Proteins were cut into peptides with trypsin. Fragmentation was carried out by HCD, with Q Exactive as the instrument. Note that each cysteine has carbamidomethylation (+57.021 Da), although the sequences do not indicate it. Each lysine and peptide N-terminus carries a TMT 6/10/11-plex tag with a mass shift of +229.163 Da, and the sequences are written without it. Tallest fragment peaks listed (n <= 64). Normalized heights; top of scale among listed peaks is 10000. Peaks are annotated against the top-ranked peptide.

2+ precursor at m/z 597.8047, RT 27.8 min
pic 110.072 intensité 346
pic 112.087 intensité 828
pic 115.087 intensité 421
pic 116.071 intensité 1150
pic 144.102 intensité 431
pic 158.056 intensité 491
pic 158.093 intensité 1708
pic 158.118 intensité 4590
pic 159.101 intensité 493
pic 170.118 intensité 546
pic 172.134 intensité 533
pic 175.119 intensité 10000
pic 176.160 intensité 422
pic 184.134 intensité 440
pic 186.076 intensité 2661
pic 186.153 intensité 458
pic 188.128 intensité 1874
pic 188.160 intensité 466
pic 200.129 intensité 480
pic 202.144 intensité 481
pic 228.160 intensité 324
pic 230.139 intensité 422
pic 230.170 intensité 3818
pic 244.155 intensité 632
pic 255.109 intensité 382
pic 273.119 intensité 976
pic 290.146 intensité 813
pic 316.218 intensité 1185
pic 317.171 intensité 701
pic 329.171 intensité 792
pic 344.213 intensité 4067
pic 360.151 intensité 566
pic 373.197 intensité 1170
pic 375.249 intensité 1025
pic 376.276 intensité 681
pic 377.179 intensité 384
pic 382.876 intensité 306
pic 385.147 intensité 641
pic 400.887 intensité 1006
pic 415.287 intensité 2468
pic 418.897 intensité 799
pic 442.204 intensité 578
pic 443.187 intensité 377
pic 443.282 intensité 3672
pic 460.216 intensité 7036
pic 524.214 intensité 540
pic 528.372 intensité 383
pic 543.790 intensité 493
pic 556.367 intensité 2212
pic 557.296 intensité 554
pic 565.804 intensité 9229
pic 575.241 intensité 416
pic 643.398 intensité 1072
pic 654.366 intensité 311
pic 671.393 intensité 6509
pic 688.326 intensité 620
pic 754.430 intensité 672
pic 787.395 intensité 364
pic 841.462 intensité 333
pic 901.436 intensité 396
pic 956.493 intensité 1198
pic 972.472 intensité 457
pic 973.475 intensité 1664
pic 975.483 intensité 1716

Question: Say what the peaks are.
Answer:
175.119: y1 +R
290.146: y2 +D
377.179: y3 +S
524.214: y4 +M(+15.99)
344.213: b1 +N
443.282: b2 +V
556.367: b3 +L
671.393: b4 +D
158.093: y1-NH3
273.119: y2-NH3
360.151: y3-NH3
460.216: y4-CH4SO
575.241: y5-CH4SO
688.326: y6-CH4SO
787.395: y7-CH4SO
654.366: b4-NH3
754.430: b5-CH4SO
841.462: b6-CH4SO
956.493: b7-CH4SO
316.218: a1
415.287: a2
528.372: a3
643.398: a4
565.804: p-CH4SO++
112.087: imm. R-NH3
230.170: whole tag

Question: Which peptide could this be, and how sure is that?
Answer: NVLDM(+15.99)SDR, probability 99%

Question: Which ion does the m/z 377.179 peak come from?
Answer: At m/z 377.179: y3, corresponding to the last 3 residues (SDR), charge 1+.

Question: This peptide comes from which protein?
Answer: Xin actin-binding repeat-containing protein 2 (Xirp2, Q4U4S6), residues 1827 to 1834.

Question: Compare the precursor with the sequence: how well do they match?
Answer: With a calculated m/z of 597.8029, the error comes to +2.9 ppm.